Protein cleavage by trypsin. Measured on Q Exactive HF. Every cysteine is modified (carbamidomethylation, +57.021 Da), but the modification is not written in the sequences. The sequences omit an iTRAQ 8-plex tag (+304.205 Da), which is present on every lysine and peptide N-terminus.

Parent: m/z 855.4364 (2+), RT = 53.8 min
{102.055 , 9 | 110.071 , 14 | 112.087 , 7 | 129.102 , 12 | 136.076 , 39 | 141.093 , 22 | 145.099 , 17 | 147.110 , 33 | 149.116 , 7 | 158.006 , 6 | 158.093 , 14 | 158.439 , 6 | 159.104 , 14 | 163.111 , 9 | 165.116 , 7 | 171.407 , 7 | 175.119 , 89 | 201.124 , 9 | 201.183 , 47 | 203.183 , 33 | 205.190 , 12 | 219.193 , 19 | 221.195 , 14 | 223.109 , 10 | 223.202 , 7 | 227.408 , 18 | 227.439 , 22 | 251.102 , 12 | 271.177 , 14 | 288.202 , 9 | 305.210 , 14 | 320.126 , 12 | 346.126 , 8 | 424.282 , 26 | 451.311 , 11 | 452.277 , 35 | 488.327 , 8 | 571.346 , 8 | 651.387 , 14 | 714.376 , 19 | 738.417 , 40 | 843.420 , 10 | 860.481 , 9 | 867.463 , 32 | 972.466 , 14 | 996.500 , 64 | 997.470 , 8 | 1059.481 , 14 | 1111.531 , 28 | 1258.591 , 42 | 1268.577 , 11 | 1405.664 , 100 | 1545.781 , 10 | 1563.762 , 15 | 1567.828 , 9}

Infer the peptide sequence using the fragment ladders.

The neutral mass is 1708.858 Da for the 2+ precursor at m/z 855.4364.

y series (read from the C-terminus; start 19.018, water plus a proton):
y1 175.119: +156.101 = R
y2 288.202: +113.083 = L/I
y4 488.327: +200.125 = a gap (could be L/I + S, or T + V, in either order)
y5 651.387: +163.060 = Y
y6 738.417: +87.030 = S
y7 867.463: +129.046 = E
y8 996.500: +129.037 = E
y9 1111.531: +115.031 = D
y10 1258.591: +147.060 = F
Last y ion to whole peptide (MH+): 451.27 = F with the terminal +304.21

The b series is read from the N-terminus and starts from a proton (1.007):
b1 452.277: +451.270 = F with the terminal +304.21
b3 714.376: +262.099 = a gap (could be D + F, or M + M, in either order)
b4 843.420: +129.044 = E
b5 972.466: +129.046 = E
b6 1059.481: +87.015 = S

Sequence with mass gaps: FFDEESY<gap 200.125>LR. Mass does not tell L from I, so L stands for either.

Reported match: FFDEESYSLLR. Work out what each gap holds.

Gap 200.125 -> SL (200.116)
Its calculated mass is 1708.862 Da, and the precursor gives 1708.858.

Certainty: 99%
Ion assignments: y1 175.119; y2 288.202; y4 488.327; y5 651.387; y6 738.417; y7 867.463; y8 996.500; y9 1111.531; y10 1258.591; b1 452.277; b3 714.376; b4 843.420; b5 972.466; b6 1059.481; y1-NH3 158.093; y2-NH3 271.177; a1 424.282; a2 571.346; internal SL 201.124; internal SY-CO 223.109; internal SY 251.102; internal EES 346.126; Imm-E 102.055; Imm-R-NH3 112.087; Imm-Y 136.076